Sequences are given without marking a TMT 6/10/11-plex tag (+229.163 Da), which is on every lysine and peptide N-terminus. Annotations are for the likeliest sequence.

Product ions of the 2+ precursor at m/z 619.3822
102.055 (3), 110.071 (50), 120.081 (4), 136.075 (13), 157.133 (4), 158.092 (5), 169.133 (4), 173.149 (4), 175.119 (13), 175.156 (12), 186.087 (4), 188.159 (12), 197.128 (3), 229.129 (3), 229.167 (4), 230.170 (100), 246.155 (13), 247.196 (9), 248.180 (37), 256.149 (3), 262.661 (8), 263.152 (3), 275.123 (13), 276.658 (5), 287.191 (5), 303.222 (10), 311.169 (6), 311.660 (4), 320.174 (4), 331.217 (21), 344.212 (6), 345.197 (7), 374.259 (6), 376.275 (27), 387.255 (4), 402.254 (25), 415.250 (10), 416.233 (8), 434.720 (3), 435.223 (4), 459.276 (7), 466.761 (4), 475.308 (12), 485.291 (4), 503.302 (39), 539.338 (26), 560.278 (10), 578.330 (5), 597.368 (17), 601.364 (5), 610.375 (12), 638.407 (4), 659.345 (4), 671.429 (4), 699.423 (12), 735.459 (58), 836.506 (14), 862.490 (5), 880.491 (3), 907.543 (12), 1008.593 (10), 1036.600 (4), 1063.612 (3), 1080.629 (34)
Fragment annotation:
- 376.275: y1
- 539.338: y2
- 638.407: y3
- 735.459: y4
- 836.506: y5
- 907.543: y6
- 331.217: b1
- 402.254: b2
- 503.302: b3
- 699.423: b5
- 862.490: b6
- 485.291: b3-H2O
- 303.222: a1
- 374.259: a2
- 475.308: a3
- 671.429: a5
- 610.375: precursor-H2O 2+
- 136.075: Y immonium
- 230.170: cleaved tag
Assignment: TATPVYK 99%
PTMs: only the fixed ones
Molecular formula: C52[13C]8H98N10[15N]2O15
Theoretical neutral mass: 1236.7484 Da
Backbone bonds with an ion: 6 of 6
Neutral mass: 1236.750 Da
Termini: one end was not made by the enzyme

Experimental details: Taxon: Plasmodium falciparum. Schizont-stage infected erythrocytes purified, lysed; streptavidin pull-down of biotinylated proteins, on-bead trypsin digestion, TMT6plex labelling and pooling; nanoLC C18 (HSS T3), Q Exactive Plus, positive DDA. Sample details: material: schizont-infected erythrocytes; genotype: PfAIP-2xFKBP-GFP with mCherry-FRB-BirA* ligase; extract: streptavidin enrichment of biotinylated proteins; method: TMT labelling, nanoLC-MS/MS Q Exactive Plus, positive DDA; mixed samples: rapalog-treated and untreated. Enzyme used for proteolysis: trypsin.